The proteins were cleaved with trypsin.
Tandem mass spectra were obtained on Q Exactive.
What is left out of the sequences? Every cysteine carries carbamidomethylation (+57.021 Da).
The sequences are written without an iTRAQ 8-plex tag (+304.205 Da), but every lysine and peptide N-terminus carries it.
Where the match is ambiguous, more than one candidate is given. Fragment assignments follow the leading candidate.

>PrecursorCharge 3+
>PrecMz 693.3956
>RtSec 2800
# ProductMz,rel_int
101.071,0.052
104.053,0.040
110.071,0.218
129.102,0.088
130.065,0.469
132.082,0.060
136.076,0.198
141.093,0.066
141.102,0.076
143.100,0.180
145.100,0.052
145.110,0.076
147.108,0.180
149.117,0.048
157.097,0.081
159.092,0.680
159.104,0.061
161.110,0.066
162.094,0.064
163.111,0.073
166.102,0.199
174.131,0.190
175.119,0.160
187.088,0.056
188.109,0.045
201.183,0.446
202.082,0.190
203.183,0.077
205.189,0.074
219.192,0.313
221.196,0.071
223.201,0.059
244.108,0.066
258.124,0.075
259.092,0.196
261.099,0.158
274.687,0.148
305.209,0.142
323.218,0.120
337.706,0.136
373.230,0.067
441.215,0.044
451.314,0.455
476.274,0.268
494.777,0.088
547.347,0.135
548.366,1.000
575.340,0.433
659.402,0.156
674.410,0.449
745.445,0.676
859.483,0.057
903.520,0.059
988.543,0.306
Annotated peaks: 451.314 y(1) +K | 548.366 y(2) +P | 274.687 y(2)++ | 476.274 b(2) +GN | 575.340 b(3) +V | 674.410 b(4) +V | 745.445 b(5) +A | 988.543 b(7) +WG | 659.402 y(3)-H2O | 547.347 a(3) | 129.102 internal GV-CO | 157.097 internal GV | 202.082 internal SN | 244.108 internal WG | 258.124 internal AW | 159.092 immonium W | 305.209 cleaved tag
Potential peptides:
#1 GNVVAWGVSNIEPK	99%
Modified residues: only the fixed ones
Formula: C80[13C]14H152N24[15N]2O26
Theoretical neutral mass: 2077.1781 Da
Mass error: -6.3 ppm
Intensity explained: 54%
Organism: Ctenopharyngodon idella
Measured neutral mass: 2077.165 Da
Order not fixed by the main ion series: G1-N2, W6-G7, V8-E12